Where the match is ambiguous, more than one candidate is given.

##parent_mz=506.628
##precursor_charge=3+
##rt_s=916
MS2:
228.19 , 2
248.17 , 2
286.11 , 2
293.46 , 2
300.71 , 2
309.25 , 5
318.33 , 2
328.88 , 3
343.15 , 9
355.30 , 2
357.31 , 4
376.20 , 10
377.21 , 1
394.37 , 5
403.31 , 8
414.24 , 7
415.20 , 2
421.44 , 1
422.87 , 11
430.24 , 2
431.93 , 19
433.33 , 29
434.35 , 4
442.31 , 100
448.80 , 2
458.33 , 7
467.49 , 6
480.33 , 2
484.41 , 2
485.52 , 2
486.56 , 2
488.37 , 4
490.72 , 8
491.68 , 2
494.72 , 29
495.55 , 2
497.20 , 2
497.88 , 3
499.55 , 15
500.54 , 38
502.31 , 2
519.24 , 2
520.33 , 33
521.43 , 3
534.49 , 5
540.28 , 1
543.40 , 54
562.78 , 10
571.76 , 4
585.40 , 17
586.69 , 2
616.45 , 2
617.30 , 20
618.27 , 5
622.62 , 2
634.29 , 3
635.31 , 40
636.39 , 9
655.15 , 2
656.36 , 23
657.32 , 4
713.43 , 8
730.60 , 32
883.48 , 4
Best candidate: (ac)-AGGK(tmt)AGK(ac)DSGK(tmt) (prob. 0.99)
Mods: acetylation on the N-terminus, a TMT 6/10/11-plex tag on K4, acetylation on K7 and a TMT 6/10/11-plex tag on K11 | Molecular formula: C59[13C]8H114N16[15N]2O21 | Intensity explained: 75% | Measured neutral mass: 1516.862 Da
Peak labels: 318.33 [y4(2+)] | 328.88 [b5(2+)] | 357.31 [b6(2+)] | 376.20 [y1] | 377.21 [y1 M+1] | 403.31 [y5(2+)] | 422.87 [y6-18(2+)] | 431.93 [y6(2+)] | 433.33 [y2] | 434.35 [y2 M+1] | 442.31 [b7(2+)] | 467.49 [y7(2+)] | 499.55 [b8(2+)] | 500.54 [precursor-18(3+)] | 520.33 [y3] | 521.43 [y3 M+1] | 543.40 [b9(2+)] | 562.78 [b10-18(2+)] | 571.76 [b10(2+)] | 585.40 [b4] | 617.30 [y4-18] | 618.27 [y4-18 M+1] | 635.31 [y4] | 636.39 [y4 M+1] | 656.36 [b5] | 657.32 [b5 M+1] | 713.43 [b6] | 883.48 [b7]

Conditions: Organism: Homo sapiens. Peptides were generated by digestion with trypsin. Mass spectrometer Orbitrap Fusion, fragmentation CID. Fragments were measured at unit resolution, so match them within 0.5 m/z.